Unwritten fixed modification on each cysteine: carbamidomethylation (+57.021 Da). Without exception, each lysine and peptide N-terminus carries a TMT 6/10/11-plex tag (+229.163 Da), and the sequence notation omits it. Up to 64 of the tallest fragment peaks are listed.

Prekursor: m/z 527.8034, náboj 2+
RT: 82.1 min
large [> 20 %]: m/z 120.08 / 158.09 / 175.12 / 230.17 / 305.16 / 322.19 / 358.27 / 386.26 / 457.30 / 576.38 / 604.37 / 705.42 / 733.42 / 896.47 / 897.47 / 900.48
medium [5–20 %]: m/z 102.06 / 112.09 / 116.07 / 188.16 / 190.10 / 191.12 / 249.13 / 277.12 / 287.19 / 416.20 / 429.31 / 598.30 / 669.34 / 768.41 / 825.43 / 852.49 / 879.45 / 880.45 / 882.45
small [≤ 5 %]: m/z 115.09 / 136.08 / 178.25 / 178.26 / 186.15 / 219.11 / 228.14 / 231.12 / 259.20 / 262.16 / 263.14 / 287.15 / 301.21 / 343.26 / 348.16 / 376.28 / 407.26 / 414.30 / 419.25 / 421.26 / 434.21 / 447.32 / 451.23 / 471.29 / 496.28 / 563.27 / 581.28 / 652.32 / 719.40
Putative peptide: GVAFEFR
Estimated confidence: 99%
Mods: only the fixed ones | Formula: C47[13C]4H76N11[15N]O12 | Monoisotopic mass: 1053.5810 Da | Error: +10.6 ppm | Intensity explained: 72% | Source protein: Cytochrome d ubiquinol oxidase, subunit II (Dhaf_1311, B8G249) | Position in protein: 97-103 | Organism: Desulfitobacterium hafniense | Order not fixed by the main ion series: none
Fragment annotation:
175.12: y1 +R
322.19: y2 +F
451.23: y3 +E
598.30: y4 +F
669.34: y5 +A
768.41: y6 +V
287.19: b1 +G
386.26: b2 +V
457.30: b3 +A
604.37: b4 +F
733.42: b5 +E
158.09: y1-NH3
305.16: y2-NH3
434.21: y3-NH3
581.28: y4-NH3
652.32: y5-NH3
259.20: a1
358.27: a2
429.31: a3
576.38: a4
705.42: a5
191.12: int AF-CO
219.11: int AF
249.13: int FE-CO
277.12: int FE
348.16: int AFE
102.06: immonium E
112.09: immonium R-NH3
120.08: immonium F
230.17: intact tag

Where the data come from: Sample species: Desulfitobacterium hafniense DCB-2. Sample conditions: strain: DCB-2; material: cells; extract: OFF-Gel peptide fraction; fraction: 07. enzyme=trypsin. Instrument used: Orbitrap Fusion Lumos. Fragmentation used: HCD.